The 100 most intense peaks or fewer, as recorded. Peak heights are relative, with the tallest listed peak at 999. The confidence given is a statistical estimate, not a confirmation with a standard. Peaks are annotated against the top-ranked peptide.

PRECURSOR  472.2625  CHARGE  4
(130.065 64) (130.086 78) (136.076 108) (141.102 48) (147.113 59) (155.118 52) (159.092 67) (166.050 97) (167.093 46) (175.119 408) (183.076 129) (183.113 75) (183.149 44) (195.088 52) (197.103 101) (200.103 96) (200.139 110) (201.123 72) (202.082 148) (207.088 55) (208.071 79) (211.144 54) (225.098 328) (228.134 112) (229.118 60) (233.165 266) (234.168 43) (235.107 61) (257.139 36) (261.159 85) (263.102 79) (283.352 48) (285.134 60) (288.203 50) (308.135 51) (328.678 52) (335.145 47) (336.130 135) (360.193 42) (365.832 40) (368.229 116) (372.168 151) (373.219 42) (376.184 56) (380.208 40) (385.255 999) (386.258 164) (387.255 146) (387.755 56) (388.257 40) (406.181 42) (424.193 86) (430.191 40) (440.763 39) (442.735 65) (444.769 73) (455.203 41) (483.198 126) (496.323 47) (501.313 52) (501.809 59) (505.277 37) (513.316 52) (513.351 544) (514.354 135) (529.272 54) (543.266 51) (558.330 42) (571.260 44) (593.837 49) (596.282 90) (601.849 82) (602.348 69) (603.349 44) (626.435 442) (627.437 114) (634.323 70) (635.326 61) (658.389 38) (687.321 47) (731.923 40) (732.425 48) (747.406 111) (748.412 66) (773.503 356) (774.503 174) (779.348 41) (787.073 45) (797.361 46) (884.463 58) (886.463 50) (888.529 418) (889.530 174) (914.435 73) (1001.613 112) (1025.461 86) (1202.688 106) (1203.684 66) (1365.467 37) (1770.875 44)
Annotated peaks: 175.119 = y1 +R, 288.203 = y2 +I, 385.255 = y3 +P, 513.351 = y4 +K, 626.435 = y5 +L, 773.503 = y6 +F, 387.255 = y6++, 888.529 = y7 +D, 444.769 = y7++, 1001.613 = y8 +L, 501.313 = y8++, 558.330 = y9++ +N, 1202.688 = y10 +S, 601.849 = y10++, 658.389 = y11++ +L, 731.923 = y12++ +F, 200.103 = b2 +AQ, 424.193 = b4 +SH, 571.260 = b5 +F, 368.229 = y3-NH3, 496.323 = y4-NH3, 183.076 = b2-NH3, 406.181 = b4-H2O, 543.266 = a5, 183.113 = internal-LS-H2O, 183.149 = internal-PI-CO, 197.103 = internal-SH-CO, 200.139 = internal-NL-CO, 201.123 = internal-LS, 202.082 = internal-SN, 207.088 = internal-SH-H2O, 211.144 = internal-PI, 225.098 = internal-SH, 228.134 = internal-NL, 229.118 = internal-LD, 233.165 = internal-FL-CO, 235.107 = internal-DF-CO, 257.139 = internal-HF-CO, 261.159 = internal-FL, 263.102 = internal-DF, 285.134 = internal-HF, 372.168 = internal-SHF, 376.184 = internal-LDF, 430.191 = internal-SNLD, 234.168 = internal-FL-CO M+1, 386.258 = y3 M+1, 387.755 = y6++ M+1, 388.257 = y6++ M+2, 514.354 = y4 M+1, 602.348 = y10++ M+1, 627.437 = y5 M+1, 732.425 = y12++ M+1, 774.503 = y6 M+1, 889.530 = y7 M+1, 1203.684 = y10 M+1
Ranked matches:
1. AQSHFLSNLDFLKPIR (firm)
Chemical formula: C87H136N24O23; Precursor mass error: -0.1 ppm; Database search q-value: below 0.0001; Protein match: P-type phospholipid transporter (LOC127354138, A0A8C4HAU3); Observed mass: 1885.021 Da; Residues whose order the peaks leave open: A1-Q2, S3-H4

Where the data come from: Taxonomy: Dicentrarchus labrax. Sample details: material: liver; time: 85 days of feeding. Protein digestion was performed with trypsin. MS instrument: Q Exactive.